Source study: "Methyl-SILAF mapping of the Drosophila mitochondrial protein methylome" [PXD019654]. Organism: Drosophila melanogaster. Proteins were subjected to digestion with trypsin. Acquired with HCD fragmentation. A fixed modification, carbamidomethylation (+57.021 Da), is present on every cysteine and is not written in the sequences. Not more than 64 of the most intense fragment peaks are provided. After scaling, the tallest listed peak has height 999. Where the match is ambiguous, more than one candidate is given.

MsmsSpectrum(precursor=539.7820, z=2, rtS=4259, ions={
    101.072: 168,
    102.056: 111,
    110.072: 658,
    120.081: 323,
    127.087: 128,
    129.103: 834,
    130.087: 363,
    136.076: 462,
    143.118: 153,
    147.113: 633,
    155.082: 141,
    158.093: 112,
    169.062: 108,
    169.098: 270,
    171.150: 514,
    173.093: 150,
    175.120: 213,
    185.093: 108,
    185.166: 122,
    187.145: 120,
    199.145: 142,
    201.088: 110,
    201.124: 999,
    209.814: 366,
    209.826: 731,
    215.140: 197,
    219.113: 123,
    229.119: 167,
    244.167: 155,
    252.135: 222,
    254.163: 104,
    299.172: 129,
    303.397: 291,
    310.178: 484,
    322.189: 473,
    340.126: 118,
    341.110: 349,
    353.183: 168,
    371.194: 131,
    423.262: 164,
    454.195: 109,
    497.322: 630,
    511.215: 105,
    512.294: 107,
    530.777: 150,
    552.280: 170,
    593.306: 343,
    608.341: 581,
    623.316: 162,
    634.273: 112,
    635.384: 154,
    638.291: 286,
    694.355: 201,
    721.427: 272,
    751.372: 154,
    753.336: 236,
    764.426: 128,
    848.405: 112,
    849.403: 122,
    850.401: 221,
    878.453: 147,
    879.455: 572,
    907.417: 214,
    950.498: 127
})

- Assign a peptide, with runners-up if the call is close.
  QGGDLGQIYK
Chance of being right: 0.99

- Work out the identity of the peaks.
  129.103	y1-H2O
147.113	y1
608.341	y5
310.178	y2
136.076	imm. Y
130.087	y1-NH3
341.110	b4-NH3
638.291	b7-H2O
721.427	y6
101.072	a1
423.262	y3
751.372	b8-H2O
530.777	precursor-H2O²⁺
299.172	LGQ internal
950.498	y9
340.126	b4-H2O
158.093	a2
454.195	b5-NH3
169.062	b2-NH3
511.215	b6-NH3

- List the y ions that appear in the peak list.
  y1, y2, y3, y5, y6 and y9.